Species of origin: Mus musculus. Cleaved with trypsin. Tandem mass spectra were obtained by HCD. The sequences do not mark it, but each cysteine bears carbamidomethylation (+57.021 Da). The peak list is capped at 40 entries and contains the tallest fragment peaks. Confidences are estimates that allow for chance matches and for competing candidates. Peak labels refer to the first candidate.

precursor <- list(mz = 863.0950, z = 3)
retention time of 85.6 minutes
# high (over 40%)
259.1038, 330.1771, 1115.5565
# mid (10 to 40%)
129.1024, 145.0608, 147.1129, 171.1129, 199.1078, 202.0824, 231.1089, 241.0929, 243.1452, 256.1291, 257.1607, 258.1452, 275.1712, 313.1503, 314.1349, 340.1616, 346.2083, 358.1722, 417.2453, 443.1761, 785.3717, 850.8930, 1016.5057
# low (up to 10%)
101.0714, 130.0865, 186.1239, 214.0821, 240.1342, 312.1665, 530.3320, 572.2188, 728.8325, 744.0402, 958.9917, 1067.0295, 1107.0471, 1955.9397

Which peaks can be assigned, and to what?
ion	m/z
y1 +K	147.1129
y2 +Q	275.1712
y3 +A	346.2083
y4 +A	417.2453
y5 +I	530.3320
y17 2+	958.9917
y18 2+ +D	1016.5057
y19 2+ +T	1067.0295
y20 2+ +P	1115.5565
b2 +SG	145.0608
b3 +G	202.0824
b4 +G	259.1038
b5 +V	358.1722
y1-H2O	129.1024
y1-NH3	130.0865
y2-H2O	257.1607
y2-NH3	258.1452
y20-NH3 2+	1107.0471
b4-H2O	241.0929
b5-H2O	340.1616
a4	231.1089
a5	330.1771
internal GL	171.1129
internal PT	199.1078
internal PTD	314.1349
internal PTDE	443.1761
internal PTDEE	572.2188
immonium Q	101.0714

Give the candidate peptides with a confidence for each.
  SGGGVPTDEEQATGLEREIMIAAQK | 0.99

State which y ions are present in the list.
y1, y2, y3, y4, y5, y17, y18, y19 and y20.

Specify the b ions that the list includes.
b2, b3, b4 and b5.

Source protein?
Cytochrome c oxidase subunit 5B, mitochondrial (Cox5b, P19536), residues 32 to 56; the same sequence is also encoded elsewhere (other genes: 1).